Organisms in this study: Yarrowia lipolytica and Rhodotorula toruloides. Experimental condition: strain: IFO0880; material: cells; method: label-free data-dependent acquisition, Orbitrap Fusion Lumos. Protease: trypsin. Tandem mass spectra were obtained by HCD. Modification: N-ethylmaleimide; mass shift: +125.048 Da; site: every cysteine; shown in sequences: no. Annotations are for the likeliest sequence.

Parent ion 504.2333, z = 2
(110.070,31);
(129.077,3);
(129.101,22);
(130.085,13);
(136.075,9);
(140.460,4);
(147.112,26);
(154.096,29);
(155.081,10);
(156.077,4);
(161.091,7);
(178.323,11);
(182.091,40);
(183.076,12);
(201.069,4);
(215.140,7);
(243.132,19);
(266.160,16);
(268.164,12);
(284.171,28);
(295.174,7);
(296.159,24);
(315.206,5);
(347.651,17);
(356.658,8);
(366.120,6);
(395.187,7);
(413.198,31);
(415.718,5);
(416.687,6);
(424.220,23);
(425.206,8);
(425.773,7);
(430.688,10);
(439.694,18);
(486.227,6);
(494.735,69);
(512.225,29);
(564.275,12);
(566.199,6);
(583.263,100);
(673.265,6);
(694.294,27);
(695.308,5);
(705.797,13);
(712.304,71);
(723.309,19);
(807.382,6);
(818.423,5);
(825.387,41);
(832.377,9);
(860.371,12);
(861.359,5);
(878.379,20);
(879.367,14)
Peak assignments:
mz,ion
147.112,y1
284.171,y2
512.225,y3
583.263,y4
712.304,y5
356.658,y5^2+
825.387,y6
413.198,y6^2+
183.076,b2
296.159,b3
425.206,b4
861.359,b7
129.101,y1-18
130.085,y1-17
266.160,y2-18
694.294,y5-18
347.651,y5-18^2+
807.382,y6-18
155.081,a2
268.164,a3
215.140,int LE-28
243.132,int LE
366.120,int CH
566.199,int EACH
110.070,H immonium
Peptide call: [Gln->pyro-Glu]-QALEACHK
Conf.: 0.99
Alternatives: -
Modifications: cyclisation to pyroglutamate on the N-terminus
Formula: C43H66N12O14S
Cleavages seen: 6 of 7
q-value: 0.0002
Observed mass: 1006.452 Da
Order taken from the database: Q1-A2